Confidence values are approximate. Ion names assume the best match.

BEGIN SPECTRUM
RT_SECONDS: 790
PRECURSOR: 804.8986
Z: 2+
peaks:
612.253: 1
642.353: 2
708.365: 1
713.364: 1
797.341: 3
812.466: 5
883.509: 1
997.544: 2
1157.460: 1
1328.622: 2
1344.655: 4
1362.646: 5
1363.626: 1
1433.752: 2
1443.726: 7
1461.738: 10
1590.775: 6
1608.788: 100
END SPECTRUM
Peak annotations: y5 612.253, y7 +AN 797.341, b7 642.353, b9 +AV 812.466, b10 +A 883.509, b11 +N 997.544, b14 +YDS 1362.646, b15 +V 1461.738, b14-H2O 1344.655, b15-H2O 1443.726, a15 1433.752, p 1608.788
Potential peptides:
1. IKSAGGQAVANYDSVE (probable, 90%)
Modified residues: none
Molecular formula: C68H109N19O26
Mass error: +2.2 ppm
Share of listed intensity explained: 92%
Bond coverage: 6 of 15
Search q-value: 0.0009
Neutral mass: 1607.783 Da
Order not shown by the fragments: I1-Q7, A8-V9, Y12-S14

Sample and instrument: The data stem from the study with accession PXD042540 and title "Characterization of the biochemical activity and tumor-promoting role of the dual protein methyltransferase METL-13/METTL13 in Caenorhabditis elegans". The origin of the sample is Caenorhabditis elegans. The study tests whether the C. elegans METTL13 ortholog METL-13 methylates elongation factor EEF-1A at the N-terminal G2 and at K55, as the human enzyme does. EEF-1A was enriched from wild-type and metl-13(tm6870) mutant worm extracts, and its methylation was measured by LC-MS/MS. Mixed-stage worm extracts; EEF-1A enriched on strong cation exchange spin columns, gel band (~50 kDa) excised, in-gel chymotrypsin or Glu-C digestion, C18 desalting; nanoLC-MS/MS on Q Exactive or timsTOF Pro. The peptides come from proteins digested with Glu-C.